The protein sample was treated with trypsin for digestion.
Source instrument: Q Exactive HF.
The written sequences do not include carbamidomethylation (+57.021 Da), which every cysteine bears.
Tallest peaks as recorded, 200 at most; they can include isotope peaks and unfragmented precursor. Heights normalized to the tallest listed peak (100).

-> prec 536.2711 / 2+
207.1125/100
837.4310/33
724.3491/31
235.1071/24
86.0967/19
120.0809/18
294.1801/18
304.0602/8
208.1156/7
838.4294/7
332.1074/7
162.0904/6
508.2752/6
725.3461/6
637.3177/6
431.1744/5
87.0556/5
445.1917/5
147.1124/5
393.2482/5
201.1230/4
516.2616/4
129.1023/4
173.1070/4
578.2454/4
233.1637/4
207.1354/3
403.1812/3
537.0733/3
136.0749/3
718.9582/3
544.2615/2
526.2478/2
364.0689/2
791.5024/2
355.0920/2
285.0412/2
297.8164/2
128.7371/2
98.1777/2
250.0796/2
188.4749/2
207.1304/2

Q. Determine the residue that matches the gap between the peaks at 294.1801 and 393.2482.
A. Taking the difference yields 99.0681, in agreement with valine (V), residue mass 99.0684.

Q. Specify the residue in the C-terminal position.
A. K, lysine.

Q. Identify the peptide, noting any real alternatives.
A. SFLSEDVFK
Assignment confidence: confident

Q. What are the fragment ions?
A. 86.0967 = imm. L/I; 120.0809 = imm. F; 129.1023 = y1-H2O; 147.1124 = y1; 201.1230 = internal LS; 207.1125 = a2; 208.1156 = a2 isotope; 235.1071 = b2; 294.1801 = y2; 332.1074 = internal SED; 393.2482 = y3; 431.1744 = internal SEDV; 445.1917 = internal LSED; 508.2752 = y4; 637.3177 = y5; 724.3491 = y6; 725.3461 = y6 isotope; 837.4310 = y7; 838.4294 = y7 isotope

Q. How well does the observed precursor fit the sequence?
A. Theoretical m/z = 536.2715, thus error = -0.7 ppm.

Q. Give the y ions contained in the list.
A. y1, y2, y3, y4, y5, y6 and y7.

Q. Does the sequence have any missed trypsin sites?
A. No, none.